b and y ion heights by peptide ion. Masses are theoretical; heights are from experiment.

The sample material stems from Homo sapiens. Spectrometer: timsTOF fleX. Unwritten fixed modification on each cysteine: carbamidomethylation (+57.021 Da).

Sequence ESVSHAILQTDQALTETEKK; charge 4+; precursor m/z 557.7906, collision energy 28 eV
	{752.896, 10000} (y13^2+)
	{632.325, 8584} (y11^2+)
	{524.288, 8501} (y9^2+)
	{735.388, 7749} (y6)
	{316.150, 7334} (b3)
	{634.341, 6665} (y5)
	{919.509, 6250} (y8)
	{655.323, 6167} (b12^2+)
	{848.472, 6167} (y7)
	{611.278, 6084} (b6)
	{581.801, 6001} (y10^2+)
	{696.354, 5415} (y12^2+)
	{540.241, 4666} (b5)
	{724.362, 4500} (b7)
	{1162.595, 1083} (y10)

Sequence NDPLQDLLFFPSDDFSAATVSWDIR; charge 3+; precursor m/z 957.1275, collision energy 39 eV
	{589.309, 10000} (y4)
	{909.468, 8398} (b8)
	{1018.532, 6089} (y9)
	{775.410, 5898} (y6)
	{833.889, 5835} (y15^2+)
	{676.341, 5513} (y5)
	{553.285, 5449} (y10^2+)
	{626.820, 5449} (y11^2+)
	{907.423, 5322} (y16^2+)
	{1151.555, 5000} (y20^2+)
	{440.214, 4807} (b4)
	{568.273, 4680} (b5)
	{947.495, 4487} (y8)
	{403.230, 4102} (y3)
	{876.457, 3911} (y7)
	{1569.718, 3911} (y14)
	{1056.536, 3398} (b9)
	{684.333, 3333} (y12^2+)
	{1105.564, 2693} (y10)
	{1203.604, 2693} (b10)
	{796.384, 2115} (b7)
	{683.299, 1987} (b6)
	{1094.042, 641} (y19^2+)

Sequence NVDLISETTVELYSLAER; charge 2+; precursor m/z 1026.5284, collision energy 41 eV
	{555.314, 10000} (b5)
	{738.378, 7324} (y6)
	{575.315, 6685} (y5)
	{980.505, 5464} (y8)
	{375.199, 5234} (y3)
	{488.283, 4011} (y4)
	{771.388, 4011} (b7)
	{642.346, 3721} (b6)
	{442.230, 3430} (b4)
	{973.484, 3430} (b9)
	{872.436, 3257} (b8)
	{851.462, 3140} (y7)
	{1201.595, 3140} (b11)
	{1079.573, 2673} (y9)
	{1281.668, 2559} (y11)
	{1314.679, 2384} (b12)
	{1072.552, 1511} (b10)
	{1180.621, 1511} (y10)
	{1497.743, 1337} (y13)
	{1477.742, 581} (b13)

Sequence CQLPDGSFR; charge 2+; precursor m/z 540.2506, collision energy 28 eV
	{678.321, 10000} (y6)
	{466.241, 4109} (y4)
	{905.382, 4109} (b8)
	{791.405, 2896} (y7)
	{289.096, 2122} (b2)
	{581.268, 2122} (y5)
	{919.463, 1953} (y8)
	{402.181, 1313} (b3)

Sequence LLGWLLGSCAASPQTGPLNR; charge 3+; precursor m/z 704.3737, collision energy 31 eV
	{583.360, 10000} (b5)
	{657.368, 9482} (y6)
	{329.188, 8794} (y6^2+)
	{485.259, 7930} (y9^2+)
	{556.296, 7070} (y11^2+)
	{882.479, 7070} (y8)
	{441.743, 6724} (y8^2+)
	{942.973, 6377} (y18^2+)
	{556.320, 6294} (y5)
	{1142.603, 5776} (b11)
	{470.276, 5518} (b4)
	{696.444, 5430} (b6)
	{821.422, 4656} (y16^2+)
	{1040.548, 4482} (y10)
	{1229.635, 3794} (b12)
	{1071.566, 3621} (b10)
	{969.511, 2759} (y9)
	{499.299, 2413} (y4)
	{785.426, 2413} (y7)

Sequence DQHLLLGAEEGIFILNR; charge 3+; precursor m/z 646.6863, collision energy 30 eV
	{402.246, 10000} (y3)
	{1163.569, 6943} (b11)
	{662.398, 6445} (y5)
	{515.330, 5332} (y4)
	{582.288, 5112} (b11^2+)
	{1276.653, 4944} (b12)
	{553.777, 4666} (b10^2+)
	{1090.589, 4277} (y9)
	{832.504, 4221} (y7)
	{607.320, 3945} (b5)
	{961.547, 3833} (y8)
	{775.482, 3611} (y6)
	{1106.548, 3611} (b10)
	{638.830, 3555} (b12^2+)
	{977.505, 3445} (b9)
	{289.162, 3279} (y2)
	{381.152, 2500} (b3)
	{777.425, 2333} (b7)
	{720.404, 2222} (b6)
	{848.462, 1945} (b8)
	{389.216, 1555} (b7^2+)
	{494.236, 1555} (b4)

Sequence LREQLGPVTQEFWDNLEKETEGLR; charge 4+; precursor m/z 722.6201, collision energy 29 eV
	{947.453, 10000} (y15^2+)
	{397.730, 6152} (b7^2+)
	{699.872, 5488} (b12^2+)
	{527.294, 5332} (b4)
	{883.423, 5332} (y14^2+)
	{1092.558, 5078} (b18^2+)
	{447.264, 4922} (b8^2+)
	{626.338, 4717} (b11^2+)
	{745.368, 4255} (y12^2+)
	{818.902, 4255} (y13^2+)
	{497.788, 3845} (b9^2+)
	{697.399, 3743} (b6)
	{640.378, 3589} (b5)
	{270.192, 3384} (b2)
	{963.989, 3333} (b16^2+)
	{997.976, 3076} (y16^2+)
	{1028.510, 2974} (b17^2+)
	{893.520, 2922} (b8)
	{1047.510, 2358} (y17^2+)
	{907.447, 1538} (b15^2+)
	{994.568, 1384} (b9)

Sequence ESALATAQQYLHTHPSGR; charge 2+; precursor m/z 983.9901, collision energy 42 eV
	{573.288, 10000} (b6)
	{1323.655, 4236} (y11)
	{900.442, 3450} (b9)
	{472.240, 3232} (b5)
	{644.325, 3232} (b7)
	{1394.692, 2620} (y12)
	{654.332, 2227} (y6)
	{1495.740, 2096} (y13)

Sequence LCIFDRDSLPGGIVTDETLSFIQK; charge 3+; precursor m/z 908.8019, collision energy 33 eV
	{1120.546, 10000} (b9)
	{640.840, 7988} (y11^2+)
	{1052.025, 7720} (b19^2+)
	{622.356, 5972} (y5)
	{772.401, 5703} (b14^2+)
	{802.930, 5303} (y15^2+)
	{1169.600, 4631} (y21^2+)
	{535.324, 4429} (y4)
	{722.866, 3223} (b13^2+)
	{822.924, 1879} (b15^2+)
	{735.440, 1074} (y6)

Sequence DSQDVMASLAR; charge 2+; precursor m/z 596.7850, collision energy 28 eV
	{648.350, 10000} (y6)
	{862.445, 9199} (y8)
	{517.309, 6846} (y5)
	{446.272, 6235} (y4)
	{747.418, 5781} (y7)
	{545.220, 4790} (b5)
	{203.066, 4753} (b2)
	{676.261, 4600} (b6)
	{359.240, 3003} (y3)
	{747.298, 2927} (b7)
	{246.156, 2625} (y2)
	{446.152, 2053} (b4)
	{331.125, 2015} (b3)
	{834.330, 1216} (b8)
	{990.504, 380} (y9)

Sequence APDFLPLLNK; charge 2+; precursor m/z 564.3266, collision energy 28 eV
	{844.529, 10000} (y7)
	{544.277, 8384} (b5)
	{374.240, 7354} (y3)
	{284.124, 6470} (b3)
	{697.461, 5146} (y6)
	{959.556, 4780} (y8)
	{754.413, 4558} (b7)
	{584.377, 4043} (y5)
	{867.497, 3823} (b8)
	{431.193, 3750} (b4)
	{487.324, 3381} (y4)
	{1056.609, 1691} (y9)

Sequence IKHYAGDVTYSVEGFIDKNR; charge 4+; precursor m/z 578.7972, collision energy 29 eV
	{393.201, 10000} (b7^2+)
	{645.368, 9512} (y5)
	{574.790, 8970} (b10^2+)
	{417.257, 7935} (y3)
	{489.754, 7393} (y8^2+)
	{493.259, 6523} (b9^2+)
	{396.722, 6411} (y6^2+)
	{849.458, 6357} (y7)
	{785.394, 4348} (b7)
	{289.162, 4238} (y2)
	{884.462, 4131} (b8)
	{850.418, 3914} (y15^2+)
	{618.306, 3804} (b11^2+)
	{582.804, 3479} (y10^2+)
	{732.362, 3479} (b13^2+)
	{714.859, 3206} (y12^2+)
	{542.309, 3152} (b4)
	{532.284, 3098} (y4)
	{1148.573, 2988} (b10)
	{442.735, 2881} (b8^2+)
	{667.841, 2717} (b12^2+)
	{664.336, 2664} (y11^2+)
	{792.436, 2664} (y6)
	{764.394, 2610} (y13^2+)
	{1164.601, 2174} (y10)
	{613.346, 2065} (b5)
	{670.367, 1902} (b6)
	{967.468, 1631} (y17^2+)
	{978.500, 1576} (y8)
	{834.407, 1414} (b15^2+)
	{539.288, 815} (y9^2+)
	{985.510, 598} (b9)

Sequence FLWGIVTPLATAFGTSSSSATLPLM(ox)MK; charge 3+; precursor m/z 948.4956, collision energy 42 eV
	{425.189, 10000} (y3)
	{635.326, 9243} (y5)
	{504.267, 7422} (y9^2+)
	{1027.598, 7104} (b9)
	{504.261, 6919} (b4)
	{591.299, 6543} (y11^2+)
	{849.457, 6040} (y7)
	{1064.537, 5659} (y21^2+)
	{1007.526, 5410} (y9)
	{817.461, 5156} (b7)
	{822.902, 5093} (y16^2+)
	{261.160, 4653} (b2)
	{1426.692, 4465} (y14)
	{1369.670, 4402} (y13)
	{617.345, 4150} (b5)
	{1199.682, 4150} (b11)
	{1114.071, 4026} (y22^2+)
	{1199.124, 3647} (y24^2+)
	{920.494, 3271} (y8)
	{787.384, 3081} (y15^2+)
	{1181.590, 2766} (y11)
	{748.410, 2705} (y6)
	{716.413, 2264} (b6)
	{538.273, 1949} (y4)

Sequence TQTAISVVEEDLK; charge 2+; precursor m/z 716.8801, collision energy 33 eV
	{402.198, 10000} (b4)
	{230.114, 8042} (b2)
	{918.478, 7773} (y8)
	{1102.599, 6523} (y10)
	{1203.647, 5977} (y11)
	{732.377, 4565} (y6)
	{331.161, 4238} (b3)
	{504.266, 4021} (y4)
	{1031.562, 3640} (y9)
	{602.314, 3586} (b6)
	{1331.705, 3423} (y12)
	{515.282, 3315} (b5)
	{831.446, 3152} (y7)
	{633.309, 2610} (y5)
	{929.494, 2445} (b9)
	{800.451, 1740} (b8)
	{701.383, 1196} (b7)